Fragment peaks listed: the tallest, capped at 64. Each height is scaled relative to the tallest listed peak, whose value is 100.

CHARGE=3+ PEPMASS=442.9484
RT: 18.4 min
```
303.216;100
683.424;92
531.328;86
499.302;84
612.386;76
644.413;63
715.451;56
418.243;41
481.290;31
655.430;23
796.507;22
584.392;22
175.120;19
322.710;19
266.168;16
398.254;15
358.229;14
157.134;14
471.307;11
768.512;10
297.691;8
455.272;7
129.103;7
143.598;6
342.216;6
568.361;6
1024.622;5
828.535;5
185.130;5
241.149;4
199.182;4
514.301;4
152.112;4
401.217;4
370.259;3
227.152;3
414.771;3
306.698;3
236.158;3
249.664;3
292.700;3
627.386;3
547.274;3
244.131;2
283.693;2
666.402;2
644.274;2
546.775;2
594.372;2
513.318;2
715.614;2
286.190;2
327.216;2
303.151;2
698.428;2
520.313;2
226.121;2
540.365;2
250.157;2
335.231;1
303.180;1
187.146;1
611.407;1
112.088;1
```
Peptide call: RLGATLAIIDKR
Confidence: 99%
Mods: none; Monoisotopic mass: 1325.8143 Da; Error: +6.8 ppm; Intensity explained: 94%; Protein: Ribose-phosphate pyrophosphokinase (prs, A0A4V0YQP3); Position in protein: 184-195; Residues the ladder does not order: R1-G3
Annotation: 175.12 -> y1 | 303.22 -> y2 | 152.11 -> y2^2 | 418.24 -> y3 | 531.33 -> y4 | 266.17 -> y4^2 | 644.41 -> y5 | 322.71 -> y5^2 | 715.45 -> y6 | 358.23 -> y6^2 | 828.54 -> y7 | 414.77 -> y7^2 | 327.22 -> b3 | 398.25 -> b4 | 499.30 -> b5 | 250.16 -> b5^2 | 612.39 -> b6 | 306.70 -> b6^2 | 683.42 -> b7 | 342.22 -> b7^2 | 796.51 -> b8 | 1024.62 -> b10 | 286.19 -> y2-NH3 | 143.60 -> y2-NH3^2 | 401.22 -> y3-NH3 | 513.32 -> y4-H2O | 514.30 -> y4-NH3 | 627.39 -> y5-NH3 | 698.43 -> y6-NH3 | 481.29 -> b5-H2O | 241.15 -> b5-H2O^2 | 594.37 -> b6-H2O | 297.69 -> b6-H2O^2 | 666.40 -> b7-NH3 | 370.26 -> a4 | 471.31 -> a5 | 584.39 -> a6 | 655.43 -> a7 | 768.51 -> a8 | 157.13 -> int. LA-CO | 185.13 -> int. LA | 244.13 -> int. DK | 112.09 -> imm(R-NH3)

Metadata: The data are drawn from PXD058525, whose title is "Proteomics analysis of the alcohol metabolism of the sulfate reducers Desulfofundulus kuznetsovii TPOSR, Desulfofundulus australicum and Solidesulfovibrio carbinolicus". Experimental condition: material: cells; genotype: wild type; treatment: electron donor: ethanol; dose: 20 mM; medium: sulfate basal medium with cobalt and vitamin B12; time: mid-exponential phase. Digestion protease: trypsin. The instrument in this experiment was Orbitrap Exploris 480; ions were fragmented by HCD.